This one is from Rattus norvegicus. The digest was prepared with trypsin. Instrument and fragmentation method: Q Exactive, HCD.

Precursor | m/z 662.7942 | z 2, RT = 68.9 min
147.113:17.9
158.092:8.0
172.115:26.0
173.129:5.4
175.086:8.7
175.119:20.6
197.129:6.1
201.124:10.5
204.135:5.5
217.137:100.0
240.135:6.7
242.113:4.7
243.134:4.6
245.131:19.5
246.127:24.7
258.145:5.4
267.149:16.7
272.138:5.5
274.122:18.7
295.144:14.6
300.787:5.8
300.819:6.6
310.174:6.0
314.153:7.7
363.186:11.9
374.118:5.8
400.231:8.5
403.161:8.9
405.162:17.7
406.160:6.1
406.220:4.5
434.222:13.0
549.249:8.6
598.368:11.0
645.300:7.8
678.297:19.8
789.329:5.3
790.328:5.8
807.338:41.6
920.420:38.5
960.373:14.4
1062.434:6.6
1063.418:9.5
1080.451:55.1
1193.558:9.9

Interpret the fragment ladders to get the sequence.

Precursor neutral mass is 1323.574 Da (m/z 662.7942, charge state 2+).

The y-ion series, read from the C-terminus, with a start of 19.018 (water plus a proton):
y1 147.113: +128.095 = K
y3 363.186: +216.073 = a gap that could be D + T, or E + S
y4 434.222: +71.036 = A
y5 549.249: +115.027 = D
y6 678.297: +129.048 = E
y7 807.338: +129.041 = E
y8 920.420: +113.082 = L/I
y9 1080.451: +160.031 = C(+57.02)
Between the last y ion and the whole peptide (MH+): 244.13 = a gap that could be F + P, or L/I + M

b ladder as read from the N-terminus, with a proton (1.007) as the base:
b2 245.131: +244.124 = a gap that could be F + P, or L/I + M
b3 405.162: +160.031 = C(+57.02)

From these steps alone: <gap 244.124>C(+57.02)LEEDA<gap 216.073>K. Mass does not tell L from I, so L stands for either.

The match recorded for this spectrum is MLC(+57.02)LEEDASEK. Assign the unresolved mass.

244.124 Da is ML, whose residues add up to 244.125.
216.073 Da is SE, whose residues add up to 216.075.
Calculated mass 1323.569 Da; observed 1323.574 Da.

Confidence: 99%
Identified fragments:
mz,ion
147.113,y1
217.137,a2
243.134,internal-LE
245.131,b2
246.127,internal-LC(+57.02)-CO
258.145,y2-H2O
274.122,internal-LC(+57.02)
363.186,y3
374.118,internal-EED
405.162,b3
434.222,y4
549.249,y5
678.297,y6
789.329,y7-H2O
807.338,y7
920.420,y8
1062.434,y9-H2O
1063.418,y9-NH3
1080.451,y9